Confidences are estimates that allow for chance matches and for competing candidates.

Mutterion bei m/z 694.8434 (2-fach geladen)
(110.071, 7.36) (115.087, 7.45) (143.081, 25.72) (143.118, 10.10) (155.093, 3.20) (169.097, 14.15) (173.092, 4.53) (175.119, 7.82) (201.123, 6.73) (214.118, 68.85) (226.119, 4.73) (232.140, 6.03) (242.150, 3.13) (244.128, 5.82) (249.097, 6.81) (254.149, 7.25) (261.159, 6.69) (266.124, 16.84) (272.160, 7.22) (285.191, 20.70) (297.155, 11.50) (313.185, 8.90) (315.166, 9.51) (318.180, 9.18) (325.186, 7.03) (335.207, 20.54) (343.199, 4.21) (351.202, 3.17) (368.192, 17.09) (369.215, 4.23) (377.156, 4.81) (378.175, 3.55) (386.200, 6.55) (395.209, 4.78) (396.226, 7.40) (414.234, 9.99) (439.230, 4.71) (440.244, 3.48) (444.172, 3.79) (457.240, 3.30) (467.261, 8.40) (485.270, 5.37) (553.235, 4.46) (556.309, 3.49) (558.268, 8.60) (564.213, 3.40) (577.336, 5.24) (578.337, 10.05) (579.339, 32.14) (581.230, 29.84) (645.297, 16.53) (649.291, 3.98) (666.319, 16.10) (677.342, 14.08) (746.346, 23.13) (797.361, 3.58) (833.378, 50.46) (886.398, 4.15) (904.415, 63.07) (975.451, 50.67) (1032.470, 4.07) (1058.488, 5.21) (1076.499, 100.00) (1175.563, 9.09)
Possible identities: {"AAAVTAASTSYYGR": 0.99}
Matched intensity: 65% | Cleavages seen: 11 of 13 | Taxon: Homo sapiens | Observed mass: 1387.672 Da | Stretches of unproven order: none
Ions assigned: {"y1": 175.119, "y2": 232.140, "y4": 558.268, "y5": 645.297, "y6": 746.346, "y7": 833.378, "y8": 904.415, "y9": 975.451, "y10": 1076.499, "y11": 1175.563, "b2": 143.081, "b3": 214.118, "b4": 313.185, "b5": 414.234, "b6": 485.270, "b7": 556.309, "y3-NH3": 378.175, "y8-H2O": 886.398, "y10-H2O": 1058.488, "b5-H2O": 396.226, "b6-H2O": 467.261, "a2": 115.087, "a4": 285.191, "internal TA": 173.092, "internal VT": 201.123, "internal TAA-H2O": 226.119, "internal AAV": 242.150, "internal TAA": 244.128, "internal AVT-H2O": 254.149, "internal AVT": 272.160, "internal AAVT": 343.199}

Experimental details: The sample was taken from Homo sapiens. The fragments were produced by HCD.